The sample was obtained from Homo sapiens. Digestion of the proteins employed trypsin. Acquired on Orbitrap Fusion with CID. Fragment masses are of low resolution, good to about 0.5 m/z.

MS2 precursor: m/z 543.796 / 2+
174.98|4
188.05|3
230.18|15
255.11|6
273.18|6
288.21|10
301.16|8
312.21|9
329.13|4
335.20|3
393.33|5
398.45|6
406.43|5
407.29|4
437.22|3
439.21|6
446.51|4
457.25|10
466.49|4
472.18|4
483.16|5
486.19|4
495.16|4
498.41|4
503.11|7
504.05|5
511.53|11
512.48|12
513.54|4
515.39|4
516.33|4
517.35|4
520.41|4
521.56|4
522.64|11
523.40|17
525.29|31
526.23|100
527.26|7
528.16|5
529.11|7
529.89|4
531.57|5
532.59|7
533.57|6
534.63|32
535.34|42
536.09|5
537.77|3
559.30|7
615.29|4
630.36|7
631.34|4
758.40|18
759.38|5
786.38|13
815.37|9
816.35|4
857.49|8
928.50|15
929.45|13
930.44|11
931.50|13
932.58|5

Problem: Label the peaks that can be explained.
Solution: 255.11 is y2-NH3+, 273.18 is a1+, 301.16 is b1+, 312.21 is y3-NH3+, 329.13 is y3+, 439.21 is y4-H2O+, 457.25 is y4+, 472.18 is b3+, 534.63 is precursor-H2O++, 559.30 is b4+, 615.29 is y6+, 630.36 is b5+, 758.40 is b6+, 759.38 is b6+ iso1, 786.38 is y8+, 815.37 is b7+, 816.35 is b7+ iso1

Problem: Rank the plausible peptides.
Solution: (+229.16)-AGNSAQGPR (confidence 99%)

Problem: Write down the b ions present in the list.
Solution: b1, b3, b4, b5, b6 and b7.

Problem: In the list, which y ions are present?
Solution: y3, y4, y6 and y8.

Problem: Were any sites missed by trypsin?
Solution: No, none.

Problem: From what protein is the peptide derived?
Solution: Kinase suppressor of Ras 1 (KSR1, Q8IVT5), residues 218 to 226.